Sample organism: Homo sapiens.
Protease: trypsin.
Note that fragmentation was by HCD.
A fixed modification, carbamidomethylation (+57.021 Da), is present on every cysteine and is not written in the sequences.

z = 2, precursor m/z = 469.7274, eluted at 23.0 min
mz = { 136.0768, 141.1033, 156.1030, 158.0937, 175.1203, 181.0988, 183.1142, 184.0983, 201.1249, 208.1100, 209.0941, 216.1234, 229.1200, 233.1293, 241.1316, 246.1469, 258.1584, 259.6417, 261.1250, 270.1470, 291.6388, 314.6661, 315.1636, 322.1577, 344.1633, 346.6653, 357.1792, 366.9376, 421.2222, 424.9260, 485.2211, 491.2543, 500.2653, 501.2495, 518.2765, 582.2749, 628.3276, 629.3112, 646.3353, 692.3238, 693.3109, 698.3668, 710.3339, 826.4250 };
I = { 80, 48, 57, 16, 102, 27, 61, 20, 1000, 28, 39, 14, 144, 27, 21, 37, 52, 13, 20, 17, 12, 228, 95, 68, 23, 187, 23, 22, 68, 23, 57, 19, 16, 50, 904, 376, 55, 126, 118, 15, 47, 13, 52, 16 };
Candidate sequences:
- DIQPYM(+15.99)R, probability 0.98
PTMs: oxidation on M6 | Calculated monoisotopic mass: 937.4328 Da | Error: +8.0 ppm | Backbone bonds with an ion: 5 of 6 | Neutral mass: 937.440 Da
Marked peaks:
175.1203  y1
322.1577  y2
485.2211  y3
582.2749  y4
291.6388  y4^2
710.3339  y5
229.1200  b2
357.1792  b3
158.0937  y1-17
258.1584  y2-64
421.2222  y3-64
518.2765  y4-64
259.6417  y4-64^2
646.3353  y5-64
693.3109  y5-17
201.1249  a2
233.1293  PY-28 internal
261.1250  PY internal
136.0768  immonium Y